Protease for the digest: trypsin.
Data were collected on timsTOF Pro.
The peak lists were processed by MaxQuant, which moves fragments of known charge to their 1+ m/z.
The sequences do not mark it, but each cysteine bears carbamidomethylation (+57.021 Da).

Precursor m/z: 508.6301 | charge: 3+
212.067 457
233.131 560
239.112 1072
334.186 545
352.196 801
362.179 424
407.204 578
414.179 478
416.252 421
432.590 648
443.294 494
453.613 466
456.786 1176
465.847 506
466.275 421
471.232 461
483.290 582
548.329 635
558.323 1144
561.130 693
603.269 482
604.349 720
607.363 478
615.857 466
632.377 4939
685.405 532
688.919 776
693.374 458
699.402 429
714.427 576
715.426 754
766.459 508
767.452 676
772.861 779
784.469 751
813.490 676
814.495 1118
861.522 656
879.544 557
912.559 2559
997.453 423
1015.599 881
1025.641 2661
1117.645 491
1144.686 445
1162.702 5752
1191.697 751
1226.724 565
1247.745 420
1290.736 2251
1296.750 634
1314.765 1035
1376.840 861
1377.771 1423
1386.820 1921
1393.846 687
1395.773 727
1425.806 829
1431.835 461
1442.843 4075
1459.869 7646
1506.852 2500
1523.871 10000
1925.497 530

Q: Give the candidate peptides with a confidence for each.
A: {"M[Oxidation]LTHLVVRPGLGSK": "99%"}

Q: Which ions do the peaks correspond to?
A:
233.131 a2
334.186 int(LTH-H2O)
352.196 int(LTH)
362.179 b3
456.786 y9²⁺
558.323 y6
632.377 y12²⁺
688.919 y13²⁺
693.374 b6-H2O
714.427 y7
813.490 y8
912.559 y9
1025.641 y10
1144.686 y11-H2O
1162.702 y11
1290.736 b12
1376.840 y13
1377.771 b13
1523.871 prec